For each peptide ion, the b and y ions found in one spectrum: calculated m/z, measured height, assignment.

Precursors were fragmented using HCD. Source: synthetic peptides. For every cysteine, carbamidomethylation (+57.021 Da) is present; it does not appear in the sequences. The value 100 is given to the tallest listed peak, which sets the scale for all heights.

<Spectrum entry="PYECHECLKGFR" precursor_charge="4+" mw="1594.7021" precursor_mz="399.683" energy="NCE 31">
<m_z>175.119 254.156 261.123 310.698 322.187 344.131 349.512 379.209 390.166 390.713 402.855 408.653 445.869 455.234 488.668 500.224 507.304 523.764 603.779 620.388 668.300 687.255 780.419 816.298 909.461 976.329 1046.520</m_z>
<abundance>20.7 3.0 7.8 1.6 8.6 3.5 5.2 100.0 4.2 9.7 9.6 9.1 5.9 8.7 10.3 23.8 32.5 36.5 30.9 12.1 22.8 3.2 14.6 5.2 19.8 2.5 3.4</abundance>
<ion>"y1" "y4²⁺" "b2" "y5²⁺" "y2" "b5²⁺" "y8³⁺" "y3" "b3" "y6²⁺" "y9³⁺" "b6²⁺" "y10³⁺" "y7²⁺" "b7²⁺" "y11³⁺" "y4" "y8²⁺" "y9²⁺" "y5" "y10²⁺" "b5" "y6" "b6" "y7" "b7" "y8"</ion>
</Spectrum>

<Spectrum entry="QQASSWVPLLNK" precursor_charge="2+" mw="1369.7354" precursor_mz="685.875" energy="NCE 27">
<m_z>147.113 257.124 261.156 328.162 374.240 415.194 435.266 478.782 487.324 502.226 522.298 557.816 584.377 621.846 683.445 688.305 787.373 869.524 956.556 997.510 1043.588 1110.594 1114.625 1224.637 1242.684</m_z>
<abundance>4.5 14.9 20.2 6.1 11.1 1.7 0.6 0.6 2.7 0.8 0.3 0.3 100.0 0.4 20.1 1.1 2.1 12.8 11.6 0.3 12.9 0.2 16.1 0.4 0.4</abundance>
<ion>"y1" "b2" "y2" "b3" "y3" "b4" "y7²⁺" "y8²⁺" "y4" "b5" "y9²⁺" "y10²⁺" "y5" "y11²⁺" "y6" "b6" "b7" "y7" "y8" "b9" "y9" "b10" "y10" "b11" "y11"</ion>
</Spectrum>

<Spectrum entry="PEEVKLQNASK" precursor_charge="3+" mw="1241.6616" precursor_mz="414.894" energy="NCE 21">
<m_z>147.113 227.103 348.700 356.145 394.735 419.225 444.269 455.214 508.790 547.283 548.785 573.312 660.367</m_z>
<abundance>20.9 21.2 8.2 8.4 11.4 10.4 15.9 8.9 48.7 12.1 9.6 100.0 7.8</abundance>
<ion>"y1" "b2" "b6²⁺" "b3" "y7²⁺" "y4" "y8²⁺" "b4" "y9²⁺" "y5" "b10²⁺" "y10²⁺" "y6"</ion>
</Spectrum>

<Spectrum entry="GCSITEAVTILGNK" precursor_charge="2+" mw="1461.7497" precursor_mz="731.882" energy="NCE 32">
<m_z>147.113 218.059 261.156 305.091 318.177 418.175 431.261 519.223 544.345 645.393 719.303 744.461 815.499 944.541 1032.503 1045.589 1158.673 1245.705</m_z>
<abundance>7.8 33.2 8.9 35.2 35.9 1.1 48.9 3.9 17.9 46.1 1.0 30.4 45.5 39.7 0.7 100.0 15.1 31.5</abundance>
<ion>"y1" "b2" "y2" "b3" "y3" "b4" "y4" "b5" "y5" "y6" "b7" "y7" "y8" "y9" "b10" "y10" "y11" "y12"</ion>
</Spectrum>

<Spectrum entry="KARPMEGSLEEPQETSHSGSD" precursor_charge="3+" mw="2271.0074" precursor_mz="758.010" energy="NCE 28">
<m_z>134.045 221.077 356.240 365.130 429.219 485.761 522.715 550.282 589.221 614.803 663.330 690.269 713.376 727.359 791.880 819.312 857.430 947.370 970.514 1044.423 1099.556 1173.465 1228.599 1302.508</m_z>
<abundance>3.4 4.5 5.8 3.0 8.3 19.0 100.0 45.0 5.5 76.8 8.4 17.5 8.3 5.9 6.2 14.4 11.1 6.6 15.7 62.2 17.3 8.0 33.9 5.0</abundance>
<ion>"y1" "y2" "b3" "y4" "b8²⁺" "b9²⁺" "y10²⁺" "b10²⁺" "y6" "b11²⁺" "b12²⁺" "y7" "b6" "b13²⁺" "b14²⁺" "y8" "b8" "y9" "b9" "y10" "b10" "y11" "b11" "y12"</ion>
</Spectrum>

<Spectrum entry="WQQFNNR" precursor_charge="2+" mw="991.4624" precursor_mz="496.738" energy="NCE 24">
<m_z>175.119 289.162 315.145 339.670 403.205 403.699 443.204 550.273 590.272 678.332 806.390</m_z>
<abundance>2.3 2.7 33.2 1.1 9.2 4.6 6.3 27.3 1.4 100.0 22.2</abundance>
<ion>"y1" "y2" "b2" "y5²⁺" "y3" "y6²⁺" "b3" "y4" "b4" "y5" "y6"</ion>
</Spectrum>

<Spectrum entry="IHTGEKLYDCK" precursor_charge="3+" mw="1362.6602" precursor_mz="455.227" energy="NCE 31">
<m_z>147.113 251.150 307.143 352.198 413.710 422.170 506.742 557.266 585.234 625.795 666.357 698.318 826.413</m_z>
<abundance>40.7 73.8 100.0 19.5 7.9 17.3 16.4 59.2 57.9 31.8 11.9 29.0 8.5</abundance>
<ion>"y1" "b2" "y2" "b3" "y6²⁺" "y3" "y8²⁺" "y9²⁺" "y4" "y10²⁺" "b6" "y5" "y6"</ion>
</Spectrum>

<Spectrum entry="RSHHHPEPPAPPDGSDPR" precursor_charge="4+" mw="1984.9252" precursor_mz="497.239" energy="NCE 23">
<m_z>175.119 272.172 326.827 328.162 359.178 372.170 382.857 415.207 420.696 441.210 485.901 489.736 490.232 518.258 531.252 538.263 572.261 573.781 622.308 646.279 655.317 728.347 743.332 756.858 840.385 881.413</m_z>
<abundance>0.6 29.8 2.1 0.4 0.6 0.9 0.8 1.0 16.6 2.3 1.1 6.1 2.3 0.9 3.7 1.9 0.4 100.0 1.7 4.1 3.6 0.6 20.5 0.4 0.8 7.3</abundance>
<ion>"y1" "y2" "b8³⁺" "b5²⁺" "b9³⁺" "y7²⁺" "b10³⁺" "b11³⁺" "y8²⁺" "b7²⁺" "b13³⁺" "b8²⁺" "y14³⁺" "b4" "y5" "b9²⁺" "b16³⁺" "b10²⁺" "b11²⁺" "y6" "b5" "b13²⁺" "y7" "b14²⁺" "y8" "b7"</ion>
</Spectrum>

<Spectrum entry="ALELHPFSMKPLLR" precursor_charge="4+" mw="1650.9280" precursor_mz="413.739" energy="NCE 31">
<m_z>175.119 185.128 249.674 288.203 313.721 363.548 401.287 409.234 422.757 489.943 493.279 496.292 498.340 527.638 544.818 613.347 626.435 669.889 734.411 757.475 844.507 991.576 1088.629</m_z>
<abundance>13.2 13.4 30.2 10.0 1.7 1.1 13.9 11.1 5.4 3.9 3.2 11.0 100.0 1.5 49.2 6.0 9.1 1.6 2.1 3.6 15.6 6.7 7.6</abundance>
<ion>"y1" "b2" "y4²⁺" "y2" "y5²⁺" "y9³⁺" "y3" "y10³⁺" "y7²⁺" "y12³⁺" "b13³⁺" "y8²⁺" "y4" "y13³⁺" "y9²⁺" "y10²⁺" "y5" "y11²⁺" "y12²⁺" "y6" "y7" "y8" "y9"</ion>
</Spectrum>

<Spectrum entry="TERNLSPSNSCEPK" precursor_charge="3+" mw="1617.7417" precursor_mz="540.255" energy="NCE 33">
<m_z>147.113 187.108 244.166 307.666 351.182 399.709 443.225 459.703 501.242 533.239 614.326 620.271 694.833 701.358 734.314 821.346 885.442 918.399</m_z>
<abundance>22.3 4.9 59.4 11.9 30.5 8.1 5.9 91.8 30.3 17.6 55.7 28.6 9.3 100.0 41.6 40.5 7.6 97.9</abundance>
<ion>"y1" "y3²⁺" "y2" "b5²⁺" "b6²⁺" "b7²⁺" "b8²⁺" "y8²⁺" "b4" "y4" "b5" "y5" "y12²⁺" "b6" "y6" "y7" "b8" "y8"</ion>
</Spectrum>

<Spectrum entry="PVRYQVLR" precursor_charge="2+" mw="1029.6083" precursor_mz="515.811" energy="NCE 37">
<m_z>175.119 197.128 288.203 322.679 353.230 372.214 387.271 417.751 428.756 467.285 515.330 644.352 678.393 743.420 856.504</m_z>
<abundance>100.0 13.4 8.3 21.5 15.2 9.6 7.0 10.9 1.1 11.2 22.4 37.4 55.4 40.3 26.9</abundance>
<ion>"y1" "b2" "y2" "b5²⁺" "b3" "b6²⁺" "y3" "y6²⁺" "b7²⁺" "y7²⁺" "y4" "b5" "y5" "b6" "b7"</ion>
</Spectrum>

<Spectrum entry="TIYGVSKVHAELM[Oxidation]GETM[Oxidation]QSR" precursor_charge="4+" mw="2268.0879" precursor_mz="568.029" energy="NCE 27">
<m_z>175.119 215.139 262.151 319.650 378.202 390.210 433.575 501.594 537.245 578.291 593.317 612.298 631.305 638.293 649.859 685.659 723.376 751.887 816.409 824.357</m_z>
<abundance>23.1 100.0 21.8 25.8 15.1 51.0 11.4 10.9 60.4 14.5 15.3 11.0 15.1 92.9 17.5 52.3 32.4 37.3 22.2 27.8</abundance>
<ion>"y1" "b2" "y2" "y5²⁺" "b3" "y3" "b12³⁺" "b14³⁺" "y4" "b16³⁺" "b11²⁺" "y16³⁺" "y17³⁺" "y5" "b12²⁺" "y18³⁺" "b13²⁺" "b14²⁺" "b15²⁺" "y7"</ion>
</Spectrum>

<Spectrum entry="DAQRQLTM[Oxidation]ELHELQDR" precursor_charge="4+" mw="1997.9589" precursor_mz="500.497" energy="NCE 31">
<m_z>175.119 187.071 266.148 300.148 399.199 407.214 418.204 455.741 471.231 520.262 531.289 545.253 562.286 593.780 599.290 604.972 644.304 660.331 700.846 712.374 797.390</m_z>
<abundance>35.3 29.4 4.4 12.0 25.6 6.6 12.5 24.1 6.9 7.0 22.2 3.9 40.9 59.1 97.0 100.0 56.1 47.2 13.4 14.2 47.7</abundance>
<ion>"y1" "b2" "y4²⁺" "b5²⁺" "y6²⁺" "b7²⁺" "y3" "y7²⁺" "b4" "y8²⁺" "y4" "b9²⁺" "y13³⁺" "y9²⁺" "b5" "y14³⁺" "y10²⁺" "y5" "y11²⁺" "b6" "y6"</ion>
</Spectrum>